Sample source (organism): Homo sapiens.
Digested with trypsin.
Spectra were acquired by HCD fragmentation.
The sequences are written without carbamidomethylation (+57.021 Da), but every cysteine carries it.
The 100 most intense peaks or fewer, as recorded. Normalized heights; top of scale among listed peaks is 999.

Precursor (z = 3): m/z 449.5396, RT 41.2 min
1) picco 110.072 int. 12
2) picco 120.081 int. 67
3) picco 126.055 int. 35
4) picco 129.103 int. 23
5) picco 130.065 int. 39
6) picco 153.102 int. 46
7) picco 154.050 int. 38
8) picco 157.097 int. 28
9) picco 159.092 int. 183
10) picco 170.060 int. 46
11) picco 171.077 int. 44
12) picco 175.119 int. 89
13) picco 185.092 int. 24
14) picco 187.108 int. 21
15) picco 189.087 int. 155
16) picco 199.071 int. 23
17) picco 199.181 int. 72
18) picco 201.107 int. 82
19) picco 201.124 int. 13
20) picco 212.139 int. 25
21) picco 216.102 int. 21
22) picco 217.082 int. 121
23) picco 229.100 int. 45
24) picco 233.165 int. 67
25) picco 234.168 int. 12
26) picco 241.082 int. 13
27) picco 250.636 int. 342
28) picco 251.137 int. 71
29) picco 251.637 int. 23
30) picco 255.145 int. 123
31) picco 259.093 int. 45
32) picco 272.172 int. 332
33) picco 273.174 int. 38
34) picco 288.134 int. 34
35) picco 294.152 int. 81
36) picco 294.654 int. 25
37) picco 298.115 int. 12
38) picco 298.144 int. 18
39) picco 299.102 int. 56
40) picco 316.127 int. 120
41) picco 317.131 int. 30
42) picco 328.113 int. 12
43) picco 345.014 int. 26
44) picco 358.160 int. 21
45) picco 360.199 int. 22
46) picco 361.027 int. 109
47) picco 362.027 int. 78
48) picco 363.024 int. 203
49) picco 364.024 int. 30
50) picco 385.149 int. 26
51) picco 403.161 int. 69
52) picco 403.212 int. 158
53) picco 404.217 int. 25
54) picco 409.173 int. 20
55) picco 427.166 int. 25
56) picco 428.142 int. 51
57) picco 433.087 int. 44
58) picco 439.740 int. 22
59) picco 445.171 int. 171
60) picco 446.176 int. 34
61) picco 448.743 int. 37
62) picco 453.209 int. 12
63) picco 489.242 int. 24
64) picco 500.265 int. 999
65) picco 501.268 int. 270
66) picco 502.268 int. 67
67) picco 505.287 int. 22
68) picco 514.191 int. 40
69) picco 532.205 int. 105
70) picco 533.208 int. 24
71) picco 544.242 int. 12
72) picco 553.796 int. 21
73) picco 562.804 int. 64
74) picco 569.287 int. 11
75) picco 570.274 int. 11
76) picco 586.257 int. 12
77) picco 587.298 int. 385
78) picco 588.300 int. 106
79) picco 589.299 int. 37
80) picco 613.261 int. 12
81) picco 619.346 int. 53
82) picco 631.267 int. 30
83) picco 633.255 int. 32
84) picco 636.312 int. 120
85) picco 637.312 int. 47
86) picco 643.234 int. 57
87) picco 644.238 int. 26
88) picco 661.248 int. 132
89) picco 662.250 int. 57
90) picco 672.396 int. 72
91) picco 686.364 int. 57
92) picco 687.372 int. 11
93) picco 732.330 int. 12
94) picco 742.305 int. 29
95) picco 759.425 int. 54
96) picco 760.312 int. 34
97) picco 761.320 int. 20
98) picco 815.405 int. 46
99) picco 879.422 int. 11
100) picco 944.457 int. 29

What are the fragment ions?
ion	m/z
y1	175.119
y2	272.172
y3	403.212
y4	500.265
y4++	250.636
y5	587.298
y5++	294.152
y6	686.364
y7	815.405
y8	944.457
b2	217.082
b3	403.161
b4	532.205
b5	661.248
b6	760.312
y2-NH3	255.145
y5-H2O	569.287
y5-NH3	570.274
b2-H2O	199.071
b3-H2O	385.149
b4-H2O	514.191
b5-H2O	643.234
b6-H2O	742.305
a2	189.087
a5	633.255
int. SP-CO	157.097
int. SP	185.092
int. VS	187.108
int. PM-CO	201.107
int. PM	229.100
int. EE-H2O	241.082
int. EE	259.093
int. EW-CO	288.134
int. EW	316.127
int. EEV	358.160
int. EWE	445.171
int. WEEV	544.242
immonium W	159.092
y4++ M+1	251.137
y4++ M+2	251.637
y2 M+1	273.174
y5++ M+1	294.654
int. EW M+1	317.131
y3 M+1	404.217
int. EWE M+1	446.176
y4 M+1	501.268
y4 M+2	502.268
b4 M+1	533.208
y5 M+1	588.300
y5 M+2	589.299
b5-H2O M+1	644.238
b5 M+1	662.250
y6 M+1	687.372
b6 M+1	761.320

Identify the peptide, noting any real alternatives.
1) SEWEEVSPMPR | 99%

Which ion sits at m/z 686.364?
m/z 686.364: y6, the last 6 residues (VSPMPR), charge 1+.